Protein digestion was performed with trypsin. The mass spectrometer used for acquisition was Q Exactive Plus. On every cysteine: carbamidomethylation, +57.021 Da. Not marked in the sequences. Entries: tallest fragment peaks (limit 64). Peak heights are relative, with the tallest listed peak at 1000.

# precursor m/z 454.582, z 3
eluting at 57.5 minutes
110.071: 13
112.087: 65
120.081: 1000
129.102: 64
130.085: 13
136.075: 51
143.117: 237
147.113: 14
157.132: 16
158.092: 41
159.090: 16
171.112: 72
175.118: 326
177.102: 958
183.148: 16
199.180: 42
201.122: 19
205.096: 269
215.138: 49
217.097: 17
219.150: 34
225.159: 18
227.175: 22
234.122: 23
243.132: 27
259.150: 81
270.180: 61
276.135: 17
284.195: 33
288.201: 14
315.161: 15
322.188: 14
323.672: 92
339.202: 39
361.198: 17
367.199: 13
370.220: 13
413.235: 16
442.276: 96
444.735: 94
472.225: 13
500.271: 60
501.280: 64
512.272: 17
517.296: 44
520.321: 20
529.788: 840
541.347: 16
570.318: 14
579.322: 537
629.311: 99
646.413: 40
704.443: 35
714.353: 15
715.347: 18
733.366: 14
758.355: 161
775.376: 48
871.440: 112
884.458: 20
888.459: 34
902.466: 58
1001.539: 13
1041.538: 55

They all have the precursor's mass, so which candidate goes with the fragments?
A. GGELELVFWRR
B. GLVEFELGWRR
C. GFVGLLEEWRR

Option: C; peptide: GFVGLLEEWRR. The number of matched b and y ions is 3 for A, 5 for B and 12 for C.

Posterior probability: 99%
Annotated peaks: y1 (175.118), y3 (517.296), y3++ (259.150), y4++ (323.672), y5 (775.376), y6 (888.459), y6++ (444.735), y7 (1001.539), y7++ (501.280), y8++ (529.788), y9++ (579.322), b2 (205.096), y1-NH3 (158.092), y3-NH3 (500.271), y4-NH3 (629.311), y4-NH3++ (315.161), y5-NH3 (758.355), y6-NH3 (871.440), y8-NH3 (1041.538), y9-H2O++ (570.318), a2 (177.102), int(GL-CO) (143.117), int(GL) (171.112), int(LL-CO) (199.180), int(LE-CO) (215.138), int(LL) (227.175), int(LE) (243.132), int(VGL) (270.180), int(GLL) (284.195), int(GLLE) (413.235), int(EWR) (472.225), immonium R-NH3 (112.087), immonium F (120.081), immonium W (159.090)